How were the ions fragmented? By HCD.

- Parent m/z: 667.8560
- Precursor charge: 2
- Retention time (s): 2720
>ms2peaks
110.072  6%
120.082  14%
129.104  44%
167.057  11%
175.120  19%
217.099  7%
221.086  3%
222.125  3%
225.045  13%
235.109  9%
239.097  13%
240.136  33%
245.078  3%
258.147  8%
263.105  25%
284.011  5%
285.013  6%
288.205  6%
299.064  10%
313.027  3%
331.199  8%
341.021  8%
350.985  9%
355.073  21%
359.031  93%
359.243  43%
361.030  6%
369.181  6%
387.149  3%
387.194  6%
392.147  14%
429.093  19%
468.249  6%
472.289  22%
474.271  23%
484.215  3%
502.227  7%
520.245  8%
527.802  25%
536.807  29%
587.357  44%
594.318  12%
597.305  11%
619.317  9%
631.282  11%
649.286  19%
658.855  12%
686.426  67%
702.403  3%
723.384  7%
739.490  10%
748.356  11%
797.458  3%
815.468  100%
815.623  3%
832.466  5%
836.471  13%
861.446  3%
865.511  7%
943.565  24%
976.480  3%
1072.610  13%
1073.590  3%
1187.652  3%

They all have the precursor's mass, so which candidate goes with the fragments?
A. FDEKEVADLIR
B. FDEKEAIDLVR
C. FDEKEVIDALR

Option C: FDEKEVIDALR. How many b and y ions does each candidate match? 15 for A, 12 for B and 19 for C.

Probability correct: 99%
Interpreted peaks: immonium F (120.082), y1 (175.120), a2 (235.109), internal EK-18 (240.136), internal DE (245.078), internal EK (258.147), b2 (263.105), y2 (288.205), y3 (359.243), internal EKE-18 (369.181), internal EKE (387.194), b3 (392.147), y8^2+ (472.289), y4 (474.271), b4-18 (502.227), b4 (520.245), y9-18^2+ (527.802), y9^2+ (536.807), y5 (587.357), y10^2+ (594.318), b5-18 (631.282), b5 (649.286), parent-18^2+ (658.855), y6 (686.426), b6 (748.356), y7-18 (797.458), y7 (815.468), b7 (861.446), y8 (943.565), b8 (976.480), y9 (1072.610)